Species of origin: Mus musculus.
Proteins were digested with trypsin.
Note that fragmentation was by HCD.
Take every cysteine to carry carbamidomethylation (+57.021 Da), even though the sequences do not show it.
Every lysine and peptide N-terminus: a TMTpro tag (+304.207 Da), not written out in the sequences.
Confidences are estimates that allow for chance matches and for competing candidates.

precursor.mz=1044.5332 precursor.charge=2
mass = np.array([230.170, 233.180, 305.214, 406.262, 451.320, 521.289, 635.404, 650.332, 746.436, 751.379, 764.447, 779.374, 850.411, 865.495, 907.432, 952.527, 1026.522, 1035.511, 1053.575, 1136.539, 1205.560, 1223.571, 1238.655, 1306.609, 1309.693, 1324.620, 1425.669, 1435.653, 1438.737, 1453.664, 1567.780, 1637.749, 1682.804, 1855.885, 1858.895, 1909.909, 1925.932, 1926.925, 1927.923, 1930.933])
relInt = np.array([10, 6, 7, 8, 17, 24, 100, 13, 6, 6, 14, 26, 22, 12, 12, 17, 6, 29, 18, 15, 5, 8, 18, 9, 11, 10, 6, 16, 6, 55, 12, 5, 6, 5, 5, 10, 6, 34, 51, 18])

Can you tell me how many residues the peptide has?
Its length is 14 residues.

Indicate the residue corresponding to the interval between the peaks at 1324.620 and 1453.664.
A difference of 129.044 is observed; it matches glutamate (E), residue mass 129.043.

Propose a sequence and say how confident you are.
1) TDEEAGQTSTEPSK | confident

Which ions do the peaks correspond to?
- y3, 635.404
- b11, 1453.664
- b4, 779.374
- b2, 521.289
- b5, 850.411
- y9, 1238.655
- y7, 1053.575
- y1, 451.320
- y6, 952.527
- b11-H2O, 1435.653
- b8, 1136.539
- y4, 764.447
- b3, 650.332
- y12, 1567.780
- y5, 865.495
- b6, 907.432
- y10, 1309.693
- b10, 1324.620
- b10-H2O, 1306.609
- b9, 1223.571
- b1, 406.262
- whole tag, 305.214
- a11, 1425.669
- y11, 1438.737
- a4, 751.379
- y4-H2O, 746.436
- y13, 1682.804
- b9-H2O, 1205.560
- b13, 1637.749

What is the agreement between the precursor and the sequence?
Compared with the calculated m/z (1044.5331), the error amounts to +0.1 ppm.

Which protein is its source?
Protein zer-1 homolog (Zer1, Q80ZJ6), residues 313 to 326.

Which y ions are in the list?
y1, y3, y4, y5, y6, y7, y9, y10, y11, y12 and y13.

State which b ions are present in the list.
b1, b2, b3, b4, b5, b6, b8, b9, b10, b11 and b13.